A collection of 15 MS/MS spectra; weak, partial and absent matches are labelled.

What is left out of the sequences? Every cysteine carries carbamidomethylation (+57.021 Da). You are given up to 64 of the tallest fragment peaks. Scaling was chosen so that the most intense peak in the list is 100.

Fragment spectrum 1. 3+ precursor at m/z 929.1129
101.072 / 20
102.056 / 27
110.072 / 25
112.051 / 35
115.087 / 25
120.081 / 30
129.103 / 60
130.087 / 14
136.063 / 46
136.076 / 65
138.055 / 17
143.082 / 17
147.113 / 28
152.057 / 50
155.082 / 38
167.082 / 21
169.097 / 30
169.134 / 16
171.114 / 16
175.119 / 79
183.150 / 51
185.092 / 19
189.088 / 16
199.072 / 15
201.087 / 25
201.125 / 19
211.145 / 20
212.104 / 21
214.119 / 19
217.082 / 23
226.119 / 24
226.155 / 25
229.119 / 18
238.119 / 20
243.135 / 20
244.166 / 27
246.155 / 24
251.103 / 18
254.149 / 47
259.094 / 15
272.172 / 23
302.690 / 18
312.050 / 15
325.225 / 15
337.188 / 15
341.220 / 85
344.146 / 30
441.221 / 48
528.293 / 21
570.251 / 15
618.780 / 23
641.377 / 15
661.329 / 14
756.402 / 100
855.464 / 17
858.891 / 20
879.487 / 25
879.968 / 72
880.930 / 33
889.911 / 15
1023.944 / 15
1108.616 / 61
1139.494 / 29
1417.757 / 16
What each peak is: 102.056 = E immonium, 175.119 = y1, 212.104 = internal PGG, 246.155 = y2, 254.149 = internal PGV, 441.221 = b5-H3PO4, 570.251 = b11-H3PO4++, 618.780 = b12-H3PO4++, 756.402 = y8, 855.464 = y9, 879.968 = y18-H3PO4++, 1108.616 = y12, 1139.494 = b11-H3PO4
Suggested sequence: ASRGS[Phospho]PPPPET[Phospho]PIVEPGVVPGGGIEAR with an M+2 precursor 0.80; else AS[Phospho]RGSPPPPET[Phospho]PIVEPGVVPGGGIEAR with an M+2 precursor 0.10
The site of the modification is ambiguous.

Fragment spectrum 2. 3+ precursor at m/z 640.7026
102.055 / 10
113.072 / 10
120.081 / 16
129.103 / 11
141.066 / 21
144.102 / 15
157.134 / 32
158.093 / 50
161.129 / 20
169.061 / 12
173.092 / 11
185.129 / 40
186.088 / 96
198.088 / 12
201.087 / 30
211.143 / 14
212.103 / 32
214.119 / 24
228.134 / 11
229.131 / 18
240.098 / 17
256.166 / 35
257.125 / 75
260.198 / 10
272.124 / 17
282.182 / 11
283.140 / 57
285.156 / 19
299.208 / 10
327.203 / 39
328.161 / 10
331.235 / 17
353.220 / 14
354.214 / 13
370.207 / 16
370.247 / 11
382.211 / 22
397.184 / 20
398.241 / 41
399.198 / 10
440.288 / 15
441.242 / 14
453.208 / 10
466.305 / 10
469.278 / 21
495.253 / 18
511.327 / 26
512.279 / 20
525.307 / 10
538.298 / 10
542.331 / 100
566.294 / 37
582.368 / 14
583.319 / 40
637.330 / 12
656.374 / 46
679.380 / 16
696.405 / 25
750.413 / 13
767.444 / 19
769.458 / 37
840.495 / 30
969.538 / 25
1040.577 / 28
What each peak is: none
Suggested sequence: no reliable match

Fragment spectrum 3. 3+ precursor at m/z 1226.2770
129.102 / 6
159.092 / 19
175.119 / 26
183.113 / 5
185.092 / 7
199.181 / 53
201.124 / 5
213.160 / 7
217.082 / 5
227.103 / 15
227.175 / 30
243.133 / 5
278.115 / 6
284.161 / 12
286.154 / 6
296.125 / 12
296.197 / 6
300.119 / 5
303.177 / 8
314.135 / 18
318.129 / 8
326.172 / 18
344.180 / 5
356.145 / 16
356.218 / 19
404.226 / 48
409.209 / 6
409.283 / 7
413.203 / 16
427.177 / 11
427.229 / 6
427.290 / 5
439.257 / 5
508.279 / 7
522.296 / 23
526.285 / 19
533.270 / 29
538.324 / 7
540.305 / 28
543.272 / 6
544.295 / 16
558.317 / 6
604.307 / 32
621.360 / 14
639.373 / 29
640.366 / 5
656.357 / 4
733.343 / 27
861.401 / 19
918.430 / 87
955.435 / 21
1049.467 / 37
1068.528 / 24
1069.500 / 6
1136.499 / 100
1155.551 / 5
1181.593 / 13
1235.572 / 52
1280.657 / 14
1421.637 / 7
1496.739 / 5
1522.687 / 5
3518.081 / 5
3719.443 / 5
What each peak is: 159.092 = W immonium, 175.119 = y1, 183.113 = internal TV-H2O, 199.181 = a2, 201.124 = internal TV, 213.160 = internal LV, 217.082 = internal TD, 227.103 = internal PE, 227.175 = b2, 243.133 = internal IE, 286.154 = y2-NH3, 300.119 = internal TDT-H2O, 303.177 = y2, 318.129 = internal TDT, 326.172 = internal VPE, 344.180 = internal IET, 356.145 = internal PEE, 356.218 = b3, 404.226 = y3, 427.290 = internal ILVT, 439.257 = b4-H2O, 533.270 = y4, 540.305 = b5-H2O, 558.317 = b5, 604.307 = y5, 639.373 = b6-H2O, 733.343 = y6, 861.401 = y7, 918.430 = y8, 1049.467 = y9, 1136.499 = y10, 1235.572 = y11, 1421.637 = y12, 1522.687 = y13
Suggested sequence: LIETTVPEEAVKDADILVTDTWVSMGQEAETQR with an M+2 precursor 0.99

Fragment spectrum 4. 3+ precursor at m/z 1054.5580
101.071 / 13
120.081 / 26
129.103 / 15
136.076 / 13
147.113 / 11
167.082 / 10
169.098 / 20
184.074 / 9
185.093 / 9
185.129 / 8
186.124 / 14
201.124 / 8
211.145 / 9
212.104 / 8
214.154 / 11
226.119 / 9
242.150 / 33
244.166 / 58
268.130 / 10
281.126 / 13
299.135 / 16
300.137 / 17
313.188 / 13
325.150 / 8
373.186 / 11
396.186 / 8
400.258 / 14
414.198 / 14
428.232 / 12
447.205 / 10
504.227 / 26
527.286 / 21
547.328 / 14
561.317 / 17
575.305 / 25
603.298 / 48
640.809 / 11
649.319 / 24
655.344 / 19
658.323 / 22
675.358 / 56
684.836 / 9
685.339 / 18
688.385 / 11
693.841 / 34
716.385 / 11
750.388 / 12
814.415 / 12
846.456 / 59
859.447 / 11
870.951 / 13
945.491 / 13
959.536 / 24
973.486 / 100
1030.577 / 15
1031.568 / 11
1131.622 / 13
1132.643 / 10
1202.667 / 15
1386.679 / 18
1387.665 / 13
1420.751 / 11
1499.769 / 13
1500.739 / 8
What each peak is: 101.071 = Q immonium, 120.081 = F immonium, 129.103 = y1-H2O, 136.076 = Y immonium, 147.113 = y1, 167.082 = internal PS-H2O, 169.098 = internal PA, 185.093 = internal PS, 185.129 = internal AI, 211.145 = internal LP, 212.104 = internal NP, 214.154 = internal IQ-CO, 242.150 = internal IQ, 244.166 = y2, 281.126 = internal NPS-H2O, 299.135 = internal NPS, 300.137 = internal PAM, 313.188 = internal AIQ, 396.186 = internal PSNP, 400.258 = y4, 414.198 = internal PSTGA, 447.205 = internal PAMF, 504.227 = internal PAMFG, 527.286 = internal PSTGAI, 547.328 = y5, 561.317 = b5, 603.298 = internal PAMFGV, 649.319 = b13-H2O++, 658.323 = b13++, 675.358 = b6, 684.836 = b14-H2O++, 685.339 = b14-NH3++, 693.841 = b14++, 750.388 = b15++, 814.415 = b16++, 846.456 = y8, 859.447 = b8, 870.951 = b17++, 945.491 = a9, 959.536 = y9, 973.486 = b9, 1030.577 = y10, 1131.622 = y11, 1202.667 = y12, 1386.679 = b14, 1420.751 = y14, 1499.769 = b15
Suggested sequence: RAGLYNPSNPSTGAIQIAFATALPAMFGVPK with an M+1 precursor 0.99

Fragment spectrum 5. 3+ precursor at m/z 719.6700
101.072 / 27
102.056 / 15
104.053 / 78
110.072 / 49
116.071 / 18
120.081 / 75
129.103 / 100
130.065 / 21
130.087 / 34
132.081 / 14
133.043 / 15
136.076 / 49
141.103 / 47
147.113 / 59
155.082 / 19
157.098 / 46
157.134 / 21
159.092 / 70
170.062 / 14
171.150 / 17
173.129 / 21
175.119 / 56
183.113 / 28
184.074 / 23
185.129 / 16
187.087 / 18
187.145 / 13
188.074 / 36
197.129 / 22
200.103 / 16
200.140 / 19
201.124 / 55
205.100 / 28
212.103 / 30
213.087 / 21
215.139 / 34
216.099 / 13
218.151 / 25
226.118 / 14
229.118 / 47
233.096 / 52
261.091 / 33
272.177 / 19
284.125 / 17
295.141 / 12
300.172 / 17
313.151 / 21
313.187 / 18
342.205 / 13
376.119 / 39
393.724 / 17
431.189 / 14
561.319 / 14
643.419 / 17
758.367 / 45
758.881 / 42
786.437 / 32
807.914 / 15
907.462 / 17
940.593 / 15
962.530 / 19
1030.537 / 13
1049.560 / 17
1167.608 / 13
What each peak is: 102.056 = E immonium, 104.053 = M immonium, 110.072 = H immonium, 129.103 = y1-H2O, 130.087 = y1-NH3, 147.113 = y1, 200.140 = y2-H2O, 201.124 = y2-NH3, 218.151 = y2, 233.096 = a2, 261.091 = b2, 284.125 = internal DAP, 295.141 = internal PNT-H2O, 313.151 = internal PNT, 376.119 = b3, 1030.537 = y10, 1167.608 = y11
Suggested sequence: MEDAPNTMVHAEDLAEALAK with an M+1 precursor 0.75; else MEDAPN[Deamidated]TMVHAEDLAEALAK 0.10
Deamidation and a 13C precursor both add about 1 Da.

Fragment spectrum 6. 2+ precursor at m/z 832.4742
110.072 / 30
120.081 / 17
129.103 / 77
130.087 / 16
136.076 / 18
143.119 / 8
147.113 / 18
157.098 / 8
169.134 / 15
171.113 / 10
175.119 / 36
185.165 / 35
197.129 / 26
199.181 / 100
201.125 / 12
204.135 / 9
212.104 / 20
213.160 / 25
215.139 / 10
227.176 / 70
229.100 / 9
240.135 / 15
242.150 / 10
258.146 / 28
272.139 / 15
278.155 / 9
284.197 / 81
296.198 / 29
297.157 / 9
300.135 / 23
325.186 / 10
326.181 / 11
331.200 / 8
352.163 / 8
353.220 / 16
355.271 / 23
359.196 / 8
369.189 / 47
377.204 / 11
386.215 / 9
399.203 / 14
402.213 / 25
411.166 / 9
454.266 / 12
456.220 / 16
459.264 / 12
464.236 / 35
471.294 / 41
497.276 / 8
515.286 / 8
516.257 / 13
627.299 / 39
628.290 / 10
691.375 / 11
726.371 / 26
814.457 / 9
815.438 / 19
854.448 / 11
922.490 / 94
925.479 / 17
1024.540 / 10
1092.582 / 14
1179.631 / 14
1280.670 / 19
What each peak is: 129.103 = y1-H2O, 130.087 = y1-NH3, 136.076 = Y immonium, 143.119 = internal LG-CO, 147.113 = y1, 157.098 = internal GV, 169.134 = internal PV-CO, 171.113 = internal LG, 197.129 = internal PV, 199.181 = a2, 201.125 = internal VT, 227.176 = b2, 258.146 = y2-H2O, 284.197 = b3, 296.198 = internal PVV, 359.196 = y3-H2O, 377.204 = y3, 459.264 = internal PVVY, 464.236 = y4, 627.299 = y5, 726.371 = y6, 922.490 = y8, 1179.631 = y11, 1280.670 = y12
Suggested sequence: LLGVTSGIPVVYSTEK with an M+1 precursor 0.99

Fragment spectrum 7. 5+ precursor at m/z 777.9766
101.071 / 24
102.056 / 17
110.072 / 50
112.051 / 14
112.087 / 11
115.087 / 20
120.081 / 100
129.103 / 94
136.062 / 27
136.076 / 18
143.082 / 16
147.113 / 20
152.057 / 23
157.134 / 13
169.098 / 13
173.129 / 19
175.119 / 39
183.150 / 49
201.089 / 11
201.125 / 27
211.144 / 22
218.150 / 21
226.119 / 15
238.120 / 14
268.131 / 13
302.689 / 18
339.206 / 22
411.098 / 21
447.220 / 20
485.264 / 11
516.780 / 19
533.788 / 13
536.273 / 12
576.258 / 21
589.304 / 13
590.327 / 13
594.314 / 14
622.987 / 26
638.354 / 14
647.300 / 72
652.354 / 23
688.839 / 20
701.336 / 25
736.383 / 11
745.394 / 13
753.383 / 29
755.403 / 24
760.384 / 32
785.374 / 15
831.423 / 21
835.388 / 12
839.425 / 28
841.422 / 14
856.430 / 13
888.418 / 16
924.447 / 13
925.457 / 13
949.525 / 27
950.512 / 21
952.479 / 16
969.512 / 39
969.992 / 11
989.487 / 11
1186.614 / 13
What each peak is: 101.071 = Q immonium, 102.056 = E immonium, 110.072 = H immonium, 112.087 = R-NH3 immonium, 129.103 = y1-H2O, 147.113 = y1, 201.125 = y2-NH3, 218.150 = y2, 447.220 = y4, 576.258 = y5, 647.300 = y6, 753.383 = b14-H3PO4++, 755.403 = b7-H3PO4, 760.384 = y7, 831.423 = y8, 925.457 = b18-H3PO4++, 989.487 = y10
Suggested sequence: RLS[Phospho]VSTEPRPGVEDGDATPHRIETSQGTAIAENDAK with an M+1 precursor 0.40; else RLSVS[Phospho]TEPRPGVEDGDATPHRIETSQGTAIAENDAK with an M+1 precursor 0.35; else RLSVST[Phospho]EPRPGVEDGDATPHRIETSQGTAIAENDAK with an M+1 precursor 0.15
The site of the modification is ambiguous.

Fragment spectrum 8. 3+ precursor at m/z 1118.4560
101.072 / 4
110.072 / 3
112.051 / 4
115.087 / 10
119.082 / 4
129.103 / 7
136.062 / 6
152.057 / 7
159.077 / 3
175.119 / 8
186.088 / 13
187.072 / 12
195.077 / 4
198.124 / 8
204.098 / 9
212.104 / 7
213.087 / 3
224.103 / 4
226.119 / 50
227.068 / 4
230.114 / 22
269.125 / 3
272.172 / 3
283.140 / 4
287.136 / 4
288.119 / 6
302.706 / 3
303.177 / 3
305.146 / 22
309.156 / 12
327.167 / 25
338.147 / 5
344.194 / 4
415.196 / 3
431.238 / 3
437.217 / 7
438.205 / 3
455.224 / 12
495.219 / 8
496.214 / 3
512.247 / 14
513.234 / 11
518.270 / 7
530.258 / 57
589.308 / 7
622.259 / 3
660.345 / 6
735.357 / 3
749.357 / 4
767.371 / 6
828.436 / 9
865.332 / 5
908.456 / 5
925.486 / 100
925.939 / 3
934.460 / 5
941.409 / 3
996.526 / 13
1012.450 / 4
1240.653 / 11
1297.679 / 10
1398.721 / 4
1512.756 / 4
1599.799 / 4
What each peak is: 101.072 = Q immonium, 110.072 = H immonium, 186.088 = y2-H2O, 187.072 = y2-NH3, 204.098 = y2, 287.136 = y3-H2O, 288.119 = y3-NH3, 305.146 = y3, 309.156 = internal PQT-H2O, 327.167 = internal PQT, 415.196 = y4-H2O, 455.224 = internal PQTQ, 512.247 = y5-H2O, 513.234 = y5-NH3, 530.258 = y5, 865.332 = b8-H3PO4, 941.409 = y17++
Suggested sequence: KLNEGSS[Phospho]S[Phospho]PPQEGQHDEDEEEVAGLPQTQG with an M+1 precursor 0.30; else KLNEGS[Phospho]SS[Phospho]PPQEGQHDEDEEEVAGLPQTQG with an M+1 precursor 0.25; else KLNEGS[Phospho]S[Phospho]SPPQEGQHDEDEEEVAGLPQTQG with an M+1 precursor 0.05
The site of the modification is ambiguous.

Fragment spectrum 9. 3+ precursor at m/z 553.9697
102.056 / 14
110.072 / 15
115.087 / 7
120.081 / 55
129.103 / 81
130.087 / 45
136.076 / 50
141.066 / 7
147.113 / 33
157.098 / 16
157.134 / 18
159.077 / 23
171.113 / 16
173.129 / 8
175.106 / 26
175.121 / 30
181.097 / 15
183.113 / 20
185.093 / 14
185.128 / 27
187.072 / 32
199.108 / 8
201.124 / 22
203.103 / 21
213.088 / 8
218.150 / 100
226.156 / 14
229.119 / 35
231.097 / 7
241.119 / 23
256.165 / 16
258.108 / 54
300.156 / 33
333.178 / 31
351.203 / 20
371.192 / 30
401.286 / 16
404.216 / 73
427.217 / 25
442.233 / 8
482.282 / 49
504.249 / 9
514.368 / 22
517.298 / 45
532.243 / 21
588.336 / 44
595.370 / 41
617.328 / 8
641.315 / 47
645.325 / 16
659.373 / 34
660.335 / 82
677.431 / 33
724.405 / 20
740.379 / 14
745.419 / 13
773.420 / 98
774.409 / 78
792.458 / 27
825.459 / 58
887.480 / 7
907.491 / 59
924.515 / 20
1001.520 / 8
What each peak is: 129.103 = y1-H2O, 130.087 = y1-NH3, 136.076 = Y immonium, 147.113 = y1, 157.134 = internal AL-CO, 159.077 = internal DA-CO, 185.128 = internal AL, 187.072 = internal DA, 201.124 = y2-NH3, 218.150 = y2, 226.156 = b2, 229.119 = internal LD, 241.119 = internal PE[Methyl], 256.165 = internal AAI, 258.108 = internal DAA, 300.156 = internal LDA, 333.178 = y3, 351.203 = b3-H2O, 371.192 = internal LDAA, 404.216 = y4, 517.298 = y5, 532.243 = internal PE[Methyl]YGA, 588.336 = y6, 645.325 = internal PE[Methyl]YGAL, 659.373 = y7, 660.335 = b6, 773.420 = b7, 887.480 = y9
Suggested sequence: KPE[Methyl]YGALLDAAIADAK 0.85

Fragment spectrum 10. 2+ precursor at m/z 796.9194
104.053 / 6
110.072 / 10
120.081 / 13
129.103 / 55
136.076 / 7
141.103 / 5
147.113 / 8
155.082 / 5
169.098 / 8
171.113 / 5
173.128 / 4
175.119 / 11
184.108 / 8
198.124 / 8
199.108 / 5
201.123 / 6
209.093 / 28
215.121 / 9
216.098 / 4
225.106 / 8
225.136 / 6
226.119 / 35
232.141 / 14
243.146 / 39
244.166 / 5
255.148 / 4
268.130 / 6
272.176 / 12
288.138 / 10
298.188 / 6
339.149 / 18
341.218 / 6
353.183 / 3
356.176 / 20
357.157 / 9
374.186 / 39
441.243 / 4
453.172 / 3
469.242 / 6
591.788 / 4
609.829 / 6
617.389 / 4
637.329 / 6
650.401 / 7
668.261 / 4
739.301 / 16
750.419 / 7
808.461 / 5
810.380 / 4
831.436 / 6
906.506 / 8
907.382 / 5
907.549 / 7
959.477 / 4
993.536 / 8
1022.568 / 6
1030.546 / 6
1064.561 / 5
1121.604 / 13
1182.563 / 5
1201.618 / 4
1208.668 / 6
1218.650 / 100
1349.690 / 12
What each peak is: 104.053 = M immonium, 136.076 = Y immonium, 155.082 = internal PG, 175.119 = y1, 216.098 = internal GAS, 225.136 = b2-H2O, 226.119 = b2-NH3, 232.141 = y2, 243.146 = b2, 356.176 = b3-H2O, 357.157 = b3-NH3, 374.186 = b3, 469.242 = internal PGASGV, 609.829 = y12++, 637.329 = y5, 750.419 = y6, 906.506 = y8, 993.536 = y9, 1121.604 = y11, 1201.618 = y12-NH3, 1218.650 = y12, 1349.690 = y13
Suggested sequence: NKMPGASGVLYLEGR with an M+1 precursor 0.99

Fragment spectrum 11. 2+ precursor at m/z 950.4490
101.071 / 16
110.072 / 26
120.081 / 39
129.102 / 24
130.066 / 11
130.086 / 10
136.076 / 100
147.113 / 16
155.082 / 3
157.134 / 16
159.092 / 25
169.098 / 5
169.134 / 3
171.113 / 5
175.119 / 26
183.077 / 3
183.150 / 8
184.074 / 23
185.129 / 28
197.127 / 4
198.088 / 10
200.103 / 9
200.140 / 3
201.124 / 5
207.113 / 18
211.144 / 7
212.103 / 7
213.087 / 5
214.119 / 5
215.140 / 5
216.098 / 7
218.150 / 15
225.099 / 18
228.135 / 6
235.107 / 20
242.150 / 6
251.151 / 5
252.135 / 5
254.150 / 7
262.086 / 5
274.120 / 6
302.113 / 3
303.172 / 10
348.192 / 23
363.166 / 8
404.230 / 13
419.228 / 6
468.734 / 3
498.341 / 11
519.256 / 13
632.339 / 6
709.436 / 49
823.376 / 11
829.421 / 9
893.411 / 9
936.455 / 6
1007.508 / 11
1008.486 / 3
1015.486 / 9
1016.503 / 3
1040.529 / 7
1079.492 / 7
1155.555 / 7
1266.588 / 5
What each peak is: 101.071 = Q immonium, 129.102 = y1-H2O, 130.086 = y1-NH3, 136.076 = Y immonium, 147.113 = y1, 157.134 = a2, 159.092 = W immonium, 185.129 = b2, 200.140 = y2-H2O, 201.124 = y2-NH3, 218.150 = y2, 348.192 = b3, 363.166 = internal YAQ, 404.230 = y3, 419.228 = b4, 519.256 = y4, 632.339 = y5, 829.421 = y7-CH4SO, 893.411 = y7, 1079.492 = y8
Suggested sequence: LAYAQSWWNM[Oxidation]IDWAK with an M+1 precursor 0.98

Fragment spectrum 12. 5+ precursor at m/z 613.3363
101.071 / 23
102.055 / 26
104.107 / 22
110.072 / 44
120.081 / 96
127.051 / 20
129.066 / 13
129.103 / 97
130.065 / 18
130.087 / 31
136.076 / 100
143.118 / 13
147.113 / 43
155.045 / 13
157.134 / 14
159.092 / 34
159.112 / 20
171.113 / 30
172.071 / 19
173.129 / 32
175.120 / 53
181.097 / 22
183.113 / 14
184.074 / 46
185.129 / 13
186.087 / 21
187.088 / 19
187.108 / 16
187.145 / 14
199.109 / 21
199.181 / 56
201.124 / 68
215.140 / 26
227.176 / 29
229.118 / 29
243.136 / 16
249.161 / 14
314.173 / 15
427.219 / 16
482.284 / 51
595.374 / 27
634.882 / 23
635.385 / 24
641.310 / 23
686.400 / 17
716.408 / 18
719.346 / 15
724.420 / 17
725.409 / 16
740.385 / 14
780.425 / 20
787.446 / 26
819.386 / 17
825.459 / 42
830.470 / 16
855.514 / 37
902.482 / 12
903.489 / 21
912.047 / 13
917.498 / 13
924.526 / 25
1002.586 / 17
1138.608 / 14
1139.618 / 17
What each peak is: 101.071 = Q immonium, 102.055 = E immonium, 129.103 = y1-H2O, 130.087 = y1-NH3, 136.076 = Y immonium, 147.113 = y1, 201.124 = a2, 229.118 = b2, 314.173 = internal LAE, 634.882 = y11++, 635.385 = y11++ iso1, 819.386 = b7, 855.514 = y15++, 912.047 = y16++
Suggested sequence: VENKGQYEQYLAELKPLREELGITLK with an M+1 precursor 0.50

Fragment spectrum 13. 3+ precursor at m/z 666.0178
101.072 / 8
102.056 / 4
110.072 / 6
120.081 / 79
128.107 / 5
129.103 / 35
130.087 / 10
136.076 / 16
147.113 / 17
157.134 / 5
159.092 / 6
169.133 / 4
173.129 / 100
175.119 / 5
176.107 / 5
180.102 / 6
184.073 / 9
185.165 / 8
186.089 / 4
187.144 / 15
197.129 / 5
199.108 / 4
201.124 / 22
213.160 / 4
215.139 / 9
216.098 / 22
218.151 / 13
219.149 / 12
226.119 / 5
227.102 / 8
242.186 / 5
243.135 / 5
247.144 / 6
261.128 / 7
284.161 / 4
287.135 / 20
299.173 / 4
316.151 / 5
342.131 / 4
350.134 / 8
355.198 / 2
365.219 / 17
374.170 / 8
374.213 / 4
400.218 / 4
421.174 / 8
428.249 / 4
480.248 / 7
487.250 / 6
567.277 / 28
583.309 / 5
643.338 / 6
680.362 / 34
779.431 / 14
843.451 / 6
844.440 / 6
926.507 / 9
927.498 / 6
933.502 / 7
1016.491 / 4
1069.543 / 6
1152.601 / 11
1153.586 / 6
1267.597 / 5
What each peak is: 102.056 = E immonium, 120.081 = F immonium, 129.103 = y1-H2O, 130.087 = y1-NH3, 147.113 = y1, 173.129 = a2, 185.165 = internal VI-CO, 186.089 = internal NA, 187.144 = internal IT-CO, 197.129 = internal IT-H2O, 199.108 = internal PE-CO, 201.124 = b2, 213.160 = internal VI, 215.139 = internal IT, 216.098 = internal TN, 218.151 = y2, 219.149 = internal FV-CO, 227.102 = internal PE, 242.186 = internal LK, 247.144 = internal FV, 284.161 = b3-H2O, 287.135 = internal TNA, 299.173 = internal NAL, 316.151 = internal ISD, 342.131 = internal DPE, 350.134 = internal SDF, 365.219 = y3, 374.170 = internal PEF, 400.218 = internal ITNA, 421.174 = internal SDFA, 428.249 = internal ALKD, 480.248 = y4, 487.250 = b5, 567.277 = y5, 583.309 = b6-NH3, 680.362 = y6, 779.431 = y7, 843.451 = b8, 926.507 = y8, 1069.543 = b10, 1152.601 = y10, 1267.597 = y11
Suggested sequence: SITNALKDPEFVISDFAK with an M+1 precursor 0.98

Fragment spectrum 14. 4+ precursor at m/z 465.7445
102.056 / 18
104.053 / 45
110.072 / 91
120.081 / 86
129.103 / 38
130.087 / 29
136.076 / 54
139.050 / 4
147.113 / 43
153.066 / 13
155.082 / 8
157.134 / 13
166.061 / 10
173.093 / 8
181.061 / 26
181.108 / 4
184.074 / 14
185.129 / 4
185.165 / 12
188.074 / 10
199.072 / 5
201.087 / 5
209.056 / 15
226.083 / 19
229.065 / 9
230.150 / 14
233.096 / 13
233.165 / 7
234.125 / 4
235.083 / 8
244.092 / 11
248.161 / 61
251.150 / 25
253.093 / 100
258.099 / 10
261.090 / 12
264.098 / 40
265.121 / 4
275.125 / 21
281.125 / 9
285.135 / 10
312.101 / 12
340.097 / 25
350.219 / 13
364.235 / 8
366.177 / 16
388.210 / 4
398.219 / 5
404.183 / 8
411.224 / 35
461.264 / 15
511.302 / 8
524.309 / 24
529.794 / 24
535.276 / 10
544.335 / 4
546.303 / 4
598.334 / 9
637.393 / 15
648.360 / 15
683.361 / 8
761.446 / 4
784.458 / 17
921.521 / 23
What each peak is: 102.056 = a1, 104.053 = M immonium, 110.072 = H immonium, 120.081 = F immonium, 129.103 = y1-H2O, 130.087 = y1-NH3, 136.076 = Y immonium, 147.113 = y1, 157.134 = internal AL-CO, 173.093 = internal EA-CO, 185.129 = internal AL, 201.087 = internal EA, 226.083 = b2-H2O, 230.150 = y2-H2O, 233.096 = internal ME-CO, 244.092 = b2, 248.161 = y2, 251.150 = internal IH, 261.090 = internal ME, 265.121 = internal YT, 275.125 = internal HH, 285.135 = internal HF, 364.235 = internal LIH, 388.210 = internal IHH, 398.219 = internal HFL, 411.224 = y3, 461.264 = y7++, 511.302 = internal HFLL, 524.309 = y4, 529.794 = y8++, 535.276 = internal IHHF, 637.393 = y5, 784.458 = y6, 921.521 = y7
Suggested sequence: ENMEALIHHFLLYTK with an M+1 precursor 0.99

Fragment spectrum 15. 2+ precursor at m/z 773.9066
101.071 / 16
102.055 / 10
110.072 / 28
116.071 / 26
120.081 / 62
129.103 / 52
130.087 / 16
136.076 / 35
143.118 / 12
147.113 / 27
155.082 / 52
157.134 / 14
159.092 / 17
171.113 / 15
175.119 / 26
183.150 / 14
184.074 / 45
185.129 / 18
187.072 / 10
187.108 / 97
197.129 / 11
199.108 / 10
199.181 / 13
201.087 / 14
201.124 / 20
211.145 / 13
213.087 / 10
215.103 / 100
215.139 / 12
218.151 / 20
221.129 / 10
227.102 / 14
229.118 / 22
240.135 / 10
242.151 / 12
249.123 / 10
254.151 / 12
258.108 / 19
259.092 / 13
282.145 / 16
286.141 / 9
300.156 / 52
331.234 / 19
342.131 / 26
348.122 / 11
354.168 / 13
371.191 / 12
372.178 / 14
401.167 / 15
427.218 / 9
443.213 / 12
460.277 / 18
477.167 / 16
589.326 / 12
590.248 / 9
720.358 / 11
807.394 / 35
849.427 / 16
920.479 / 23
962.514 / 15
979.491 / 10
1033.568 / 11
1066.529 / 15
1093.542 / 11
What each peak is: 102.055 = E immonium, 129.103 = y1-H2O, 130.087 = y1-NH3, 147.113 = y1, 187.108 = a2, 201.124 = y2-NH3, 215.103 = b2, 218.151 = y2, 300.156 = internal IDA, 331.234 = y3, 348.122 = internal SME, 354.168 = internal E[Methyl]ID-H2O, 372.178 = internal E[Methyl]ID, 443.213 = b4, 460.277 = y4, 477.167 = internal SMEE, 589.326 = y5, 720.358 = y6, 807.394 = y7, 920.479 = y8, 1033.568 = y9
Suggested sequence: AE[Methyl]IDALLSMEELAK 0.80; else AEID[Methyl]ALLSMEELAK 0.10
The site of the modification is ambiguous.

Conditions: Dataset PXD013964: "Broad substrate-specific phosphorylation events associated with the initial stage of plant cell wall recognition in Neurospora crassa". The sample was taken from Neurospora crassa. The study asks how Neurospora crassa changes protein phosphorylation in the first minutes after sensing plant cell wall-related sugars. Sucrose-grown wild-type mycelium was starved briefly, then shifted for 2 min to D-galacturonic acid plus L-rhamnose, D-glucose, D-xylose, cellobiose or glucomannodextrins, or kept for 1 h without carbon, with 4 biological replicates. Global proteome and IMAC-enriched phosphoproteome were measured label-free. Proteins were cut into peptides with trypsin. The mass spectrometer was Q Exactive.